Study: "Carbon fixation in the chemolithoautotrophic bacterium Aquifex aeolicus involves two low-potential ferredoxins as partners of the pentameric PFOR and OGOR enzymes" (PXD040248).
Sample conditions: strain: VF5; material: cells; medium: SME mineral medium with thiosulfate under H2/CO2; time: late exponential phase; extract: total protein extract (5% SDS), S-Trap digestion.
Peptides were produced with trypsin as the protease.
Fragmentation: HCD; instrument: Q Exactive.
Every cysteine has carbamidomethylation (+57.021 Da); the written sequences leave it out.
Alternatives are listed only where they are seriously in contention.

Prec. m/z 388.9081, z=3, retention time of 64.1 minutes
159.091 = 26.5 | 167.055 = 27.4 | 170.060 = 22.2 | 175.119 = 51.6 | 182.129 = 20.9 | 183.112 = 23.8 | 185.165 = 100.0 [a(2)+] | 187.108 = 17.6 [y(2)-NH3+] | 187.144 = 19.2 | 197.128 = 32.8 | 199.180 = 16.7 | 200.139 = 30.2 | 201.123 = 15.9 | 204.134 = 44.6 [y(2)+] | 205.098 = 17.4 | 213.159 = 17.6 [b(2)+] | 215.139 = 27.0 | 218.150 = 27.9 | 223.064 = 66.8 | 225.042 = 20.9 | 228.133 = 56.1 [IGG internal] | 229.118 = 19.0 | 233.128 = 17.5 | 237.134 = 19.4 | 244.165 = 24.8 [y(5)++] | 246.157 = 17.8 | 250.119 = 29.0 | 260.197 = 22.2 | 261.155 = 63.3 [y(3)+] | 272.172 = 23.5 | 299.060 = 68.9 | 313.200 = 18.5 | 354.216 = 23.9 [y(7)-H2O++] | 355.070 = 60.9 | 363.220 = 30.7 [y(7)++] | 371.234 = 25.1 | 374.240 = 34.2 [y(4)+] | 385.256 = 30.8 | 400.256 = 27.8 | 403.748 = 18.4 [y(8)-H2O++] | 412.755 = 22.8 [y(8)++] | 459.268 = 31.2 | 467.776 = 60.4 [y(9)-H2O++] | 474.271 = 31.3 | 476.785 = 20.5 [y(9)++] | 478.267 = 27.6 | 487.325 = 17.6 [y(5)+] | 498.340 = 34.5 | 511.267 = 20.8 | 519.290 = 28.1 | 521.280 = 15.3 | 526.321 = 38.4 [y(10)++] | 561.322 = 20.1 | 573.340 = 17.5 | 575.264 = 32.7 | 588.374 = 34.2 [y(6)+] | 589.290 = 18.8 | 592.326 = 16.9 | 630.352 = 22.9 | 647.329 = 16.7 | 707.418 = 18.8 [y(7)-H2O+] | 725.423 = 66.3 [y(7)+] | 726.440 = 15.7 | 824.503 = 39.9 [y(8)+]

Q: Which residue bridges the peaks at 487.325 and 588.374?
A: The distance between the peaks is 101.049, which fits the residue mass of threonine (T), 101.048.

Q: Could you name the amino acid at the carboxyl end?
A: Lysine [K].

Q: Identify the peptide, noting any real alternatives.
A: IVQVHTIIGGK
Match probability: 0.99

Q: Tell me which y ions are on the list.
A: y2, y3, y4, y5, y6, y7, y8, y9 and y10.

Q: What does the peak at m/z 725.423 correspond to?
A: m/z 725.423 is assigned as y(7)+, that is, the last 7 residues (HTIIGGK), charge 1+.

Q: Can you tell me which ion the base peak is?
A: m/z 185.165 is assigned as a(2)+, that is, the first 2 residues (IV), charge 1+, minus CO.

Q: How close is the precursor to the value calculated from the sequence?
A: The error is -0.1 ppm, given a calculated m/z of 388.9082.